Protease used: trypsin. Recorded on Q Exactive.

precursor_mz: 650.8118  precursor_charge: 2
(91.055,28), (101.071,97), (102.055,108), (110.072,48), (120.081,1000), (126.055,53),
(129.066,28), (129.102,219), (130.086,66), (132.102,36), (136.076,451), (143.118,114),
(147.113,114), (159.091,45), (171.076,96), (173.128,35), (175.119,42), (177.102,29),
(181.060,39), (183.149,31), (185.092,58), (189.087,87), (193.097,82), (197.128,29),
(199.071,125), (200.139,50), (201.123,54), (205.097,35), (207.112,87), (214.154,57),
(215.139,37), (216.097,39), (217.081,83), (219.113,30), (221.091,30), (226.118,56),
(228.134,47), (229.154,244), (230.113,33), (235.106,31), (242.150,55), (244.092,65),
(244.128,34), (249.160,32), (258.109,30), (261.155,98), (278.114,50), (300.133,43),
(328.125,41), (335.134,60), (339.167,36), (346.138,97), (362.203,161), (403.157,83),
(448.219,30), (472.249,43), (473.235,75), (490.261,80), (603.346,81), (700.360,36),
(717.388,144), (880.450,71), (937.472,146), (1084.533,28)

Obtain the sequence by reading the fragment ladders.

The neutral mass calculated from the precursor m/z 650.8118 and charge 2+ is 1299.609 Da.

y fragments, read from the C-terminus, starting with one water and one proton (19.018):
y1 147.113: +128.095 = K
y2 261.155: +114.042 = N
y3 362.203: +101.048 = T
y4 490.261: +128.058 = Q
y5 603.346: +113.085 = L/I
y6 717.388: +114.042 = N
y7 880.450: +163.062 = Y
y8 937.472: +57.022 = G
y9 1084.533: +147.061 = F
From the end of the y ladder to the whole peptide (MH+): 216.08 = a gap that may be D + T, or E + S (this step gives no order)

Sequence with mass gaps: (216.08 Da)FGYNLQTNK. Any L could be I.

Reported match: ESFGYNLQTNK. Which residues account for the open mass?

216.08: ES, 216.075 by calculation
The whole peptide comes to 1299.610 Da, against 1299.609 measured.

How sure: 0.99
Fragment ions:
101.071: imm(Q)
102.055: a1
120.081: imm(F)
129.102: y1-18
130.086: y1-17
136.076: imm(Y)
147.113: y1
177.102: int FG-28
189.087: a2
193.097: int GY-28
199.071: b2-18
200.139: int NL-28
205.097: int FG
207.112: int SF-28
214.154: int LQ-28
216.097: int TN
217.081: b2
221.091: int GY
228.134: int NL
230.113: int QT
235.106: int SF
242.150: int LQ
244.128: y2-17
261.155: y2
278.114: int YN
335.134: int GYN
346.138: b3-18
362.203: y3
403.157: b4-18
448.219: int GYNL
472.249: y4-18
473.235: y4-17
490.261: y4
603.346: y5
700.360: y6-17
717.388: y6
880.450: y7
937.472: y8
1084.533: y9